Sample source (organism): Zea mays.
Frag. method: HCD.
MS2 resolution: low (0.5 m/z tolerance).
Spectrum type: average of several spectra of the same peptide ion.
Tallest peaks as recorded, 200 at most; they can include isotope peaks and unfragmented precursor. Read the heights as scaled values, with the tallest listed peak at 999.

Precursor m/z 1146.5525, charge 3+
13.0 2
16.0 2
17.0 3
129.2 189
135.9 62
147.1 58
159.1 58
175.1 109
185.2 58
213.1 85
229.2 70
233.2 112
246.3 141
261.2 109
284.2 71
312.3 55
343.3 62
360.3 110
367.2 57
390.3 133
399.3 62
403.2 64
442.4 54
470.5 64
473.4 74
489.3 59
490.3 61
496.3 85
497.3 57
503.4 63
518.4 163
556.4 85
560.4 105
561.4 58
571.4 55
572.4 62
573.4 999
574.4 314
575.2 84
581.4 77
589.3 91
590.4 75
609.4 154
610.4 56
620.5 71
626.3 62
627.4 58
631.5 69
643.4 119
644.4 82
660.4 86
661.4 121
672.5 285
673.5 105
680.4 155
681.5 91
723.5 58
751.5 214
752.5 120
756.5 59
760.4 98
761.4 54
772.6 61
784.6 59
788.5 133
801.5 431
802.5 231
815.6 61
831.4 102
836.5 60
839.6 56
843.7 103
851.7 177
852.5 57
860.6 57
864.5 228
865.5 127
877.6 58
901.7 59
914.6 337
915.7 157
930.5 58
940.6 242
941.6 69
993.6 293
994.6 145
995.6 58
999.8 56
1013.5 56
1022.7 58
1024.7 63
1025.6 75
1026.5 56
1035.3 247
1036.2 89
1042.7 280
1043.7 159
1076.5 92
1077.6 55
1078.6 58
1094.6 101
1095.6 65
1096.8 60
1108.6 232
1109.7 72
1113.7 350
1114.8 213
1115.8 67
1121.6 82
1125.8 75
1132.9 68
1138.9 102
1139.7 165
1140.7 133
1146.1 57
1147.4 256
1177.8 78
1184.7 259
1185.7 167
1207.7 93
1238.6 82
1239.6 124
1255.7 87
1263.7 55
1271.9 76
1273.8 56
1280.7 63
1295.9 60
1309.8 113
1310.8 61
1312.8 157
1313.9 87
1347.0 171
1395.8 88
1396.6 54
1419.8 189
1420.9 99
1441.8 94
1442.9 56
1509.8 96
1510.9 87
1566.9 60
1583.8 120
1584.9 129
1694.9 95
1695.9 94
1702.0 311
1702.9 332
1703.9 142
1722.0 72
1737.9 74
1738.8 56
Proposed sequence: HNDELAALETWDNGK(ac)PYEQAAQIEVPMVAR
Probability: 0.99
Modified residues: acetylation on K15 | Order not fixed by the main ion series: H1-D3, P16-Y17, P26-V28
Ion assignments: [(175.1, "y1"), (246.3, "y2"), (573.4, "y5"), (672.5, "y6"), (801.5, "y7"), (914.6, "y8"), (1042.7, "y9"), (1113.7, "y10"), (1184.7, "y11"), (1312.8, "y12"), (1441.8, "y13"), (1702.0, "y15"), (851.7, "y15(2+)"), (367.2, "b3"), (496.3, "b4"), (609.4, "b5"), (680.4, "b6"), (751.5, "b7"), (864.5, "b8"), (993.6, "b9"), (1094.6, "b10"), (1280.7, "b11"), (1395.8, "b12"), (1509.8, "b13"), (1566.9, "b14"), (229.2, "y2-NH3"), (556.4, "y5-NH3"), (1025.6, "y9-NH3"), (1295.9, "y12-NH3"), (1584.9, "y28-H2O(2+)"), (1263.7, "b11-NH3"), (581.4, "a5"), (723.5, "a7"), (159.1, "imm. W"), (574.4, "y5 M+1"), (610.4, "b5 M+1"), (673.5, "y6 M+1"), (752.5, "b7 M+1"), (802.5, "y7 M+1"), (865.5, "b8 M+1"), (915.7, "y8 M+1"), (994.6, "b9 M+1"), (1026.5, "y9-NH3 M+1"), (1043.7, "y9 M+1"), (1114.8, "y10 M+1"), (1185.7, "y11 M+1"), (1313.9, "y12 M+1"), (1442.9, "y13 M+1"), (1510.9, "b13 M+1"), (1702.9, "y15 M+1")]